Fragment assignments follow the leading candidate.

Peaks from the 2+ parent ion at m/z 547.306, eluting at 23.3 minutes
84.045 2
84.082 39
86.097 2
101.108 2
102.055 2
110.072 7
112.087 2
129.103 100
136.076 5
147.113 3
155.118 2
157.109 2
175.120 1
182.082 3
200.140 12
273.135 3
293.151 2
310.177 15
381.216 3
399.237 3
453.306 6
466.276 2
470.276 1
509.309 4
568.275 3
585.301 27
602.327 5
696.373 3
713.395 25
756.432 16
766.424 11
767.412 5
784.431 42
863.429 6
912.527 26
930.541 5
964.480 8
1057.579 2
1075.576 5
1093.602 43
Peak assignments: 84.045 = immonium E-H2O, 84.082 = immonium K-NH3, 86.097 = immonium L/I, 101.108 = immonium K, 102.055 = immonium E, 112.087 = immonium R-NH3, 136.076 = immonium Y, 182.082 = y1, 293.151 = b5²⁺, 310.177 = y2, 381.216 = y3, 399.237 = b3, 470.276 = b4, 509.309 = y4, 568.275 = b5-NH3, 585.301 = b5, 696.373 = b6-NH3, 713.395 = b6, 766.424 = b7-H2O, 767.412 = b7-NH3, 784.431 = b7, 912.527 = b8, 1093.602 = precursor
Likeliest peptide: RLEADKAKY
Match probability: 99%
Other contenders: none close
Elemental formula: C48H80N14O15; Monoisotopic mass: 1092.5928 Da; Matched intensity: 60%; Cleavages seen: 6 of 8; Observed mass: 1092.597 Da; Residues the ladder does not order: R1-E3

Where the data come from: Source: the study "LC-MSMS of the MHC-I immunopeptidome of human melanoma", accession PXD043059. Material from Homo sapiens was analysed. Recorded for this sample: extract: MHC class I immunoprecipitated peptides. The peptides under study were measured in the absence of a protease digestion step. Recorded on orbitrap.